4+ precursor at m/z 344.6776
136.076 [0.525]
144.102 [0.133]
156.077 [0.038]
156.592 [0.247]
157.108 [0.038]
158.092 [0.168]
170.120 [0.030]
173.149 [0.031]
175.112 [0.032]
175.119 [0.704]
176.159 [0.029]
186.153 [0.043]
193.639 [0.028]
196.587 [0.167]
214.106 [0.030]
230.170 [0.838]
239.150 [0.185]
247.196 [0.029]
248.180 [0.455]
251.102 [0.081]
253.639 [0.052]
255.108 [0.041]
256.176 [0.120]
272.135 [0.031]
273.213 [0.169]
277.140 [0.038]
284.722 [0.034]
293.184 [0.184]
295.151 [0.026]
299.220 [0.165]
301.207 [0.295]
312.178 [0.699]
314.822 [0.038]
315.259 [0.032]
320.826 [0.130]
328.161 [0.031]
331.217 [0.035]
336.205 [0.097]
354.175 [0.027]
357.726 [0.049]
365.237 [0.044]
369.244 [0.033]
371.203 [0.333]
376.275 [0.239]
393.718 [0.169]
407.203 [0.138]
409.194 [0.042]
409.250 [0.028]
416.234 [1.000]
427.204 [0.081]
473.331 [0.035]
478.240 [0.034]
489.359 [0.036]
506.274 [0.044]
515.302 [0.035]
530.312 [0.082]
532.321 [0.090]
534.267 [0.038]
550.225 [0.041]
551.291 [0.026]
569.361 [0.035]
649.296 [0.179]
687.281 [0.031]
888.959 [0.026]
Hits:
  (tmt)-ADVRDYDHR: high, 99%
Formula: C55[13C]4H91N18[15N]O19
Monoisotopic mass: 1374.6843 Da
Mass error: -2.2 ppm
Bonds covered: 8 of 8
Neutral mass: 1374.681 Da
Marked peaks:
  136.076 immonium Y
  156.592 y2^2+
  157.108 y1-18
  158.092 y1-17
  175.119 y1
  214.106 y3^2+
  230.170 intact tag
  256.176 internal VR
  272.135 internal RD
  273.213 a1
  295.151 y2-17
  301.207 b1
  312.178 y2
  320.826 y7^3+
  336.205 b4^2+
  371.203 internal DVR
  393.718 b5^2+
  409.194 y3-18
  416.234 b2
  427.204 y3
  515.302 b3
  534.267 internal VRDY
  550.225 internal RDYD
  687.281 y5-18

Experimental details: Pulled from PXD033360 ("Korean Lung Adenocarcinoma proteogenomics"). Taxonomy: Homo sapiens. Experimental condition: material: lung tissue; clinical group: never-smoker lung adenocarcinoma without EGFR or ALK alteration; extract: tryptic peptides, high-pH reversed-phase fraction, global proteome; fraction: 18. The digesting enzyme was trypsin. Instrument and fragmentation method: Q Exactive, HCD.